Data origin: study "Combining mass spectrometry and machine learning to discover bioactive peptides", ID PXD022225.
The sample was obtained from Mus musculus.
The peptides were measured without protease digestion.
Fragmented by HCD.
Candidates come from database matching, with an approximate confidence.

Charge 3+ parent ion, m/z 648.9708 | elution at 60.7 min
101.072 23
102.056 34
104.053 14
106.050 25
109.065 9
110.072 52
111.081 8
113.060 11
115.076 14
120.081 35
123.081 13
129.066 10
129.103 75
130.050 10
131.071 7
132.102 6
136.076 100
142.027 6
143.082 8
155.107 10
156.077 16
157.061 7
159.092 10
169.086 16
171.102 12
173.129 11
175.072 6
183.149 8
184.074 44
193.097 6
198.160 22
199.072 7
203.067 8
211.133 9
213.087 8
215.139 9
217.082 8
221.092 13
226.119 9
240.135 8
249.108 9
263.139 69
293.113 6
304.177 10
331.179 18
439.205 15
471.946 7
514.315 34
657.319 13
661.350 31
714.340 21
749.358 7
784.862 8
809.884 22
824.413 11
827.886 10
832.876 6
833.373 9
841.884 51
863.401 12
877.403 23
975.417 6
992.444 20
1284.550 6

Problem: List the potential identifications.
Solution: RFPLM(ox)YEENSRENPF [secure]

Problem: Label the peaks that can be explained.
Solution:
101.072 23 unassigned
102.056 34 imm(E)
104.053 14 imm(M)
106.050 25 unassigned
109.065 9 unassigned
110.072 52 unassigned
111.081 8 unassigned
113.060 11 unassigned
115.076 14 unassigned
120.081 35 imm(F)
123.081 13 unassigned
129.066 10 unassigned
129.103 75 unassigned
130.050 10 unassigned
131.071 7 unassigned
132.102 6 unassigned
136.076 100 imm(Y)
142.027 6 unassigned
143.082 8 unassigned
155.107 10 unassigned
156.077 16 unassigned
157.061 7 unassigned
159.092 10 unassigned
169.086 16 unassigned
171.102 12 unassigned
173.129 11 unassigned
175.072 6 unassigned
183.149 8 unassigned
184.074 44 unassigned
193.097 6 unassigned
198.160 22 unassigned
199.072 7 unassigned
203.067 8 unassigned
211.133 9 unassigned
213.087 8 unassigned
215.139 9 unassigned
217.082 8 unassigned
221.092 13 unassigned
226.119 9 unassigned
240.135 8 unassigned
249.108 9 unassigned
263.139 69 y2
293.113 6 unassigned
304.177 10 b2
331.179 18 b5++
439.205 15 unassigned
471.946 7 unassigned
514.315 34 b4
657.319 13 unassigned
661.350 31 b5
714.340 21 unassigned
749.358 7 y6
784.862 8 b12++
809.884 22 unassigned
824.413 11 b6
827.886 10 unassigned
832.876 6 b13-H2O++
833.373 9 b13-NH3++
841.884 51 b13++
863.401 12 y7
877.403 23 unassigned
975.417 6 y8-NH3
992.444 20 y8
1284.550 6 y10

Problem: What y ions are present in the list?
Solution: y2, y6, y7, y8 and y10.